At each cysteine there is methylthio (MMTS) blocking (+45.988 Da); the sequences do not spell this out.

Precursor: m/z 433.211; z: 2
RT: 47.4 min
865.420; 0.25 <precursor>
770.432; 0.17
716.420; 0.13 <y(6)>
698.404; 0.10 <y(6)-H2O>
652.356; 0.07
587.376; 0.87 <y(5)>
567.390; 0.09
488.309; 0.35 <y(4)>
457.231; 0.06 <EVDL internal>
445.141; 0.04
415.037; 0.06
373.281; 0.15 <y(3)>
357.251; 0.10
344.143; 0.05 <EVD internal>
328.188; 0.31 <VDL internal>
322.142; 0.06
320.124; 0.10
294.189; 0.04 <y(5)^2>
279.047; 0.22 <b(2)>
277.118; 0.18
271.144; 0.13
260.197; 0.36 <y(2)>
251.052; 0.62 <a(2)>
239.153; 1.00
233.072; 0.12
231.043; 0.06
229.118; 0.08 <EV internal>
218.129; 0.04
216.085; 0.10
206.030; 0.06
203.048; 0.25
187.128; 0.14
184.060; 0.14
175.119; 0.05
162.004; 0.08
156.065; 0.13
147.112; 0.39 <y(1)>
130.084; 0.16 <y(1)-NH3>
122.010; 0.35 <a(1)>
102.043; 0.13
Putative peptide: CEVDLLK
Confidence: 99%
Other contenders: n/a
Modifications: only the fixed ones
Elemental formula: C36H64N8O12S2
Matched intensity: 58%
Cleavages seen: 6 of 6
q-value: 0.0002
From protein: Annexin (ANXA2, A0AAD8FQM1)
Position in protein: 295-301
Precursor neutral mass: 864.407 Da

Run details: The sample was prepared from Acipenser baerii. The peptides result from digestion with trypsin. Spectra were acquired on Orbitrap Exploris 480.